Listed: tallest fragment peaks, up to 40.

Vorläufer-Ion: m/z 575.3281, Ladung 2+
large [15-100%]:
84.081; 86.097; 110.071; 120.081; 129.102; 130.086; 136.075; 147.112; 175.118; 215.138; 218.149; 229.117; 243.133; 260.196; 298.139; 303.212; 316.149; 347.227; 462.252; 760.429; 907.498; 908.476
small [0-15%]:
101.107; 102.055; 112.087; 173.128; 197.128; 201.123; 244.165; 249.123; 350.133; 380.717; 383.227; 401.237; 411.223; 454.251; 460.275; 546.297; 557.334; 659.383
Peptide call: KLGYEVLEAK, 90%
Error: -2.2 ppm; Intensity explained: 42%; Cleavages seen: 4 of 9; From protein: histidine kinase (NITMOv2_0153, A0A0K2G6M1); Position in protein: 423-432; Taxon: Nitrospira moscoviensis
Ion assignments: 84.081 is immonium K-NH3, 86.097 is immonium L/I, 101.107 is a(1), 102.055 is immonium E, 129.102 is y(1)-H2O, 130.086 is y(1)-NH3, 136.075 is immonium Y, 147.112 is y(1), 201.123 is y(2)-NH3, 218.149 is y(2), 350.133 is int(GYE), 460.275 is y(4), 908.476 is y(8)
Another precursor seems to contribute: ELFTLQDKR/2 at m/z 575.31, with 175.118 is y(1), 243.133 is b(2), 303.212 is y(2), 546.297 is y(4), 659.383 is y(5), 760.429 is y(6), 907.498 is y(7)

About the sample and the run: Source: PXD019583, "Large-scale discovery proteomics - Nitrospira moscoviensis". The biological material was derived from Nitrospira moscoviensis. Experimental condition: run type: fraction series; strain: M-1; genome: NZ_CP011801.1; material: cells; medium: NOB mineral salts medium with nitrite; setting: membrane bioreactor, steady state; extract: soluble protein fraction, high pH reversed-phase fractionated; fraction: high pH fraction 3. For digestion, trypsin was used. Instrument = Q Exactive.